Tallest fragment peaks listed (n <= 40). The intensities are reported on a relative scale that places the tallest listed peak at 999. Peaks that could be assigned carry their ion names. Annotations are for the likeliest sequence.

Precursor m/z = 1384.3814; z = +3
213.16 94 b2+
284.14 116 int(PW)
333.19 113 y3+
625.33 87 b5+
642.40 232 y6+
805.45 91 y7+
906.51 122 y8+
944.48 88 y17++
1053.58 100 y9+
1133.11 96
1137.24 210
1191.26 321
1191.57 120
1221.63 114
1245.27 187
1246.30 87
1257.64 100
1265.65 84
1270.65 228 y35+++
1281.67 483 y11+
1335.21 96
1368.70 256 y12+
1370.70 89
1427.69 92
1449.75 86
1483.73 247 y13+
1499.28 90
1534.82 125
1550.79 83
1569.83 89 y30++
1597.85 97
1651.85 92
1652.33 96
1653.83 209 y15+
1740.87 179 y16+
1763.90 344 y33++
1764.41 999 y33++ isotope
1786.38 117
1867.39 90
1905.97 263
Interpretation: VIEPWPQYAAVDRLPVGSTIAFSGLDSPMFTYPLVGTR
Probability correct: 90%
Elemental formula: C193H292N46O54S
Calculated mass: 4150.1238 Da
Mass error: -0.3 ppm
Share of listed intensity explained: 60%
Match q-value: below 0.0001
Residues the ladder does not order: V1-I2, P4-W5, P6-Y8, A9-A21, G24-L25, P28-M29, P33-V35, G36-R38

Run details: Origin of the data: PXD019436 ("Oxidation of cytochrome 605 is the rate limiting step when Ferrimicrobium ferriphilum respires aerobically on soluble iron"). Species: Ferrimicrobium acidiphilum DSM 19497. Sample details: strain: DSM 19497; material: cells. Digested with trypsin. Acquired on Orbitrap Fusion with HCD.